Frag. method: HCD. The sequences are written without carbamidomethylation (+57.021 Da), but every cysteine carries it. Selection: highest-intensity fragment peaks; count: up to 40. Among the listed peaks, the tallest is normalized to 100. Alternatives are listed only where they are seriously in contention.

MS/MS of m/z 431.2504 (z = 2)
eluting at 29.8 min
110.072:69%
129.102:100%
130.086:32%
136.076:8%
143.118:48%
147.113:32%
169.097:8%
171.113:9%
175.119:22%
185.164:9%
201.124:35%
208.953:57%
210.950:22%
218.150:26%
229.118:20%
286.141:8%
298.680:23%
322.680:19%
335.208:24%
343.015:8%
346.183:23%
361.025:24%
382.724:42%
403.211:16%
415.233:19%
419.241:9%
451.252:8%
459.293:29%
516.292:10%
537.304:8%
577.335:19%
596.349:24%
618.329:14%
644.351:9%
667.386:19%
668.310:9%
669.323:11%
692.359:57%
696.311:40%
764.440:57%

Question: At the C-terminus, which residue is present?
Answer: The residue is lysine (K).

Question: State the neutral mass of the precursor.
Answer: 860.486 Da, i.e. (m/z − 1.00728) × 2.

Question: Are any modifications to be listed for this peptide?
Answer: Nope.

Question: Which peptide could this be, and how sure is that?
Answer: PPAHLQAK
Estimated confidence: secure

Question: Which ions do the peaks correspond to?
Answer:
- 110.072: H immonium
- 129.102: y1-H2O
- 130.086: y1-NH3
- 147.113: y1
- 169.097: internal PA
- 201.124: y2-NH3
- 218.150: y2
- 298.680: y5++
- 322.680: b6++
- 382.724: y7++
- 403.211: b4
- 419.241: internal PAHL
- 459.293: y4
- 516.292: b5
- 596.349: y5
- 644.351: b6
- 667.386: y6
- 764.440: y7

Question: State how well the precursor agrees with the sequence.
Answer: Computed m/z 431.2507, giving -0.7 ppm error.

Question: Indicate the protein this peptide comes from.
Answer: Muscleblind-like protein 1 (MBNL1, Q9NR56), residues 239 to 246; number of other genes with the same peptide: 1.

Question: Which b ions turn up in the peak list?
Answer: b4, b5 and b6.

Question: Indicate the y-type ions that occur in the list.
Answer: y1, y2, y4, y5, y6 and y7.